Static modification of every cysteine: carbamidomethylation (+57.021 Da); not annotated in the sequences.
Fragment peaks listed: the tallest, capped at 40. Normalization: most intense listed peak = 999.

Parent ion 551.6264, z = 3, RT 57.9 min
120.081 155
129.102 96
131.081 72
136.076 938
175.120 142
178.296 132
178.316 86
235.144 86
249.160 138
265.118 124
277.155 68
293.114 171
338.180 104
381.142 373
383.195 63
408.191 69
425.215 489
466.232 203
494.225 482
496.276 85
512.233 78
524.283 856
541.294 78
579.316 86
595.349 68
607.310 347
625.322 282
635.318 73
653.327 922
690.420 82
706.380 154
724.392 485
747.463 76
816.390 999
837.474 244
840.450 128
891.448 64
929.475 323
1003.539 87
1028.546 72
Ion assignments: {"y1": 175.120, "y2": 338.180, "y3": 425.215, "y4": 524.283, "y5": 653.327, "y6": 816.390, "y7": 929.475, "y8": 1028.546, "b5": 512.233, "b6": 625.322, "b7": 724.392, "b8": 837.474, "y3-17": 408.191, "y5-18": 635.318, "b4-18": 381.142, "b5-18": 494.225, "b6-18": 607.310, "b7-18": 706.380, "internal-LY-28": 249.160, "internal-YE-28": 265.118, "internal-LY": 277.155, "internal-YE": 293.114, "internal-PN(deam)GL": 383.195, "internal-PN(deam)GLI": 496.276, "internal-PN(deam)GLIV": 595.349, "Y immonium": 136.076}
Suggested sequence: EPN(deam)GLIVLYEVSYR [strong, 95%]
Mods: deamidation on N3; Formula: C76H117N17O24; Monoisotopic mass: 1651.8457 Da; Cleavages seen: 9 of 13; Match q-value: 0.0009; Organism: Homo sapiens; Precursor neutral mass: 1651.857 Da; Residues whose order the peaks leave open: E1-L5

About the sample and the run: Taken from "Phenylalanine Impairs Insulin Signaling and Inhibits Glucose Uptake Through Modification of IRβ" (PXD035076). The sample analysed here came from Homo sapiens. The peptides come from proteins digested with trypsin. Instrument = Orbitrap Fusion Lumos; fragmentation = HCD.